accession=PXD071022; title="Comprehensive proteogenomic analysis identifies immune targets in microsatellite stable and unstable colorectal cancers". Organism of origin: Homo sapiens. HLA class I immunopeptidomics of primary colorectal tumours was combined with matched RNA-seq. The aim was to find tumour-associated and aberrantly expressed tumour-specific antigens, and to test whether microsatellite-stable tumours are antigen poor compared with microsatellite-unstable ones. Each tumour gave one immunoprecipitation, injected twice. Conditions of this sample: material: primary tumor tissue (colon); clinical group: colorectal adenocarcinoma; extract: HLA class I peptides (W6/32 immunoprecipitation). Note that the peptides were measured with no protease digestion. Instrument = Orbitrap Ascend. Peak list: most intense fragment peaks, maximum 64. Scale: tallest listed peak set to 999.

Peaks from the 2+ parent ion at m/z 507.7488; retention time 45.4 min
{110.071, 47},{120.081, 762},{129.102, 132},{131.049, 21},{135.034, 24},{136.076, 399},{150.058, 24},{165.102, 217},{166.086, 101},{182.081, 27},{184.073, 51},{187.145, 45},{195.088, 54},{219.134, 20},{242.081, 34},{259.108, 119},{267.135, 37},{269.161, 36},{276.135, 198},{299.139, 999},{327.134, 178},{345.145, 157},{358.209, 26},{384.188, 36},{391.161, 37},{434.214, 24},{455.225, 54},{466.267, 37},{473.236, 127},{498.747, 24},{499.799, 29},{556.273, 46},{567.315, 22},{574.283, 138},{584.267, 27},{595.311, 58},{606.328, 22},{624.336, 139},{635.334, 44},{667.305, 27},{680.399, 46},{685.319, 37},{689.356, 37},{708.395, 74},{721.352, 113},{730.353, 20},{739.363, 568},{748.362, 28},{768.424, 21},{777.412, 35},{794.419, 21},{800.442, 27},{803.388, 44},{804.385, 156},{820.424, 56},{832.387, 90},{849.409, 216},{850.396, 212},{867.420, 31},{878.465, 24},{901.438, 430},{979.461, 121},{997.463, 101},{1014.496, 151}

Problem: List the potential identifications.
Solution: FQDGTKATF - 99%

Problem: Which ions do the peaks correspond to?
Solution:
ion	m/z
F immonium	120.08
y1	166.09
b2-NH3	259.11
y2	267.14
b2	276.14
int. GTKA	358.21
b3	391.16
y8++	434.21
y4	466.27
parent-H2O++	498.75
y5	567.32
y6-H2O	606.33
y6	624.34
y7-H2O	721.35
b7-H2O	730.35
y7	739.36
b7	748.36
b8-NH3	832.39
b8	849.41
y8-NH3	850.40
y8	867.42
parent	1014.50

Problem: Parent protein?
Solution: AH receptor-interacting protein (AIP, O00170), residues 28 to 36.

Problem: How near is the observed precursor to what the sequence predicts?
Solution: Theory gives m/z 507.7482; the error is then +1.2 ppm.